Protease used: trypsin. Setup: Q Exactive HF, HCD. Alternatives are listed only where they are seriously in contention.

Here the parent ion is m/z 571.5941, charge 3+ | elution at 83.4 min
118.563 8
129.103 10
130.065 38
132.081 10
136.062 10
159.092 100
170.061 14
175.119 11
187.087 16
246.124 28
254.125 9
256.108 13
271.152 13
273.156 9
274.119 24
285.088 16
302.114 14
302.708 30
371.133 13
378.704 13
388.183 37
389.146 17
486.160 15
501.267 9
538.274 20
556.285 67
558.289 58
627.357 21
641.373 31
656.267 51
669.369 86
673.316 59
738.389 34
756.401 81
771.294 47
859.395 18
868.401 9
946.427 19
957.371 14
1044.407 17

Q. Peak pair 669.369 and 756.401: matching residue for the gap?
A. The step is 87.032; serine (S) has residue mass 87.032 and matches it.

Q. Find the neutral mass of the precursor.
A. 1711.760 Da, which is the difference m/z − 1.00728 multiplied by 3.

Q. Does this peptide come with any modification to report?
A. Yes: phosphorylation on S13.

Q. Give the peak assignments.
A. y(3) = 371.133, y(4) = 486.160, y(6) = 656.267, y(7) = 771.294, y(8) = 957.371, y(9) = 1044.407, b(2) = 271.152, b(5) = 556.285, b(6) = 669.369, b(7) = 756.401, b(7)++ = 378.704, y(1)-H2O = 129.103, y(3)-H3PO4 = 273.156, y(4)-H3PO4 = 388.183, y(5)-H3PO4 = 501.267, y(6)-H3PO4 = 558.289, y(7)-H3PO4 = 673.316, y(8)-H3PO4 = 859.395, y(9)-H3PO4 = 946.427, b(2)-NH3 = 254.125, b(5)-H2O = 538.274, b(7)-H2O = 738.389, a(6) = 641.373, int. SW-CO = 246.124, int. SW-H2O = 256.108, int. SW = 274.119, int. WD = 302.114, int. SWD = 389.146, Imm-W = 159.092

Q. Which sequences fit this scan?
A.
1. NRPTSISWDGLDS(+79.97)GK, probability 99%

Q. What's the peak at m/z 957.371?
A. Peak m/z 957.371 -> y(8): the last 8 residues (WDGLDSGK), charge 1+.

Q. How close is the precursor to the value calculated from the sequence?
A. The calculated m/z equals 571.5928; accordingly, the error equals +2.2 ppm.

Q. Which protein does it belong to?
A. Phosphatidylethanolamine-binding protein 1 (PEBP1, P30086), residues 48 to 62.